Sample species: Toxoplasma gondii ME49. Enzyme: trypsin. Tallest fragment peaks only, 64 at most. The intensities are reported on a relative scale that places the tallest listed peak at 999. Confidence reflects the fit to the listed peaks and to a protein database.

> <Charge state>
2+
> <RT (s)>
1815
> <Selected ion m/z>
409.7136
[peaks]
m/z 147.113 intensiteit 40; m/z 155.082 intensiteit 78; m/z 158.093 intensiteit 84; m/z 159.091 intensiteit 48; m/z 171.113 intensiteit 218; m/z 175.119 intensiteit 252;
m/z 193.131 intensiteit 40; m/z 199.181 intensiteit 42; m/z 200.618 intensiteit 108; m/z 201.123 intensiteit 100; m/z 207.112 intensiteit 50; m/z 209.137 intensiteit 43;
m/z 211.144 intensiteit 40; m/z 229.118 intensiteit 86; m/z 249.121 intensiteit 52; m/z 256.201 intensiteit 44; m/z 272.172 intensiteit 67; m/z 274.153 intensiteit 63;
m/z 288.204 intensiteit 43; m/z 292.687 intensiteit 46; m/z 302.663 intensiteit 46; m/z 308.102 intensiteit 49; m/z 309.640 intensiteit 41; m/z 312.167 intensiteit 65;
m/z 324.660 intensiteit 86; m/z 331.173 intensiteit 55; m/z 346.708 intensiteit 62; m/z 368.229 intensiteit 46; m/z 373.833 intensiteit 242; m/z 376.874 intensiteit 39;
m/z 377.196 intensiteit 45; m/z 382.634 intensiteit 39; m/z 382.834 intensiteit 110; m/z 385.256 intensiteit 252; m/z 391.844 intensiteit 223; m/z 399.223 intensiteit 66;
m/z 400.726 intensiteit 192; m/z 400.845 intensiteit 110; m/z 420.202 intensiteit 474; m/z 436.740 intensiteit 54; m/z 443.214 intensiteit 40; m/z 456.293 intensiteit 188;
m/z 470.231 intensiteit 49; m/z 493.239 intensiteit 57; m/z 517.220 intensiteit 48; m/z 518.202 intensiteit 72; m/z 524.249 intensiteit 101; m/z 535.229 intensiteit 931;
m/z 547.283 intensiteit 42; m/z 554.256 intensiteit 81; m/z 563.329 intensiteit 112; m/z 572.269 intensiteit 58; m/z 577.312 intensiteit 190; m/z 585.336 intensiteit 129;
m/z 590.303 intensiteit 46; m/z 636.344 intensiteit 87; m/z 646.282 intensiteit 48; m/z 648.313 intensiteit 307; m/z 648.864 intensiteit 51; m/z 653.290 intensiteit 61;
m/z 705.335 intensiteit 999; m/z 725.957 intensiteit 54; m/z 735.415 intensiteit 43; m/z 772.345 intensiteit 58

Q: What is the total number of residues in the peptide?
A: Residue count: 8.

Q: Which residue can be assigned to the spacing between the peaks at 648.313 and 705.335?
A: The residue mass of glycine (G) is 57.021, which matches the gap of 57.022.

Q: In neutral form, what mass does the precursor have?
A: 817.413 Da; that is (m/z − 1.00728) times 2.

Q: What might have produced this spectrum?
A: LGIN[Deamidated]GMGR
Reliability: 99%

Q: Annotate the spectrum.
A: 158.093 -> y1-17; 171.113 -> b2; 175.119 -> y1; 201.123 -> internal-IN[Deamidated]-28; 229.118 -> internal-IN[Deamidated]; 256.201 -> a3; 324.660 -> y6^2; 399.223 -> b4; 420.202 -> y4; 518.202 -> y5-17; 535.229 -> y5; 648.313 -> y6; 705.335 -> y7

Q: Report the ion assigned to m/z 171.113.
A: That peak, m/z 171.113, is b2: the first 2 residues (LG), charge 1+.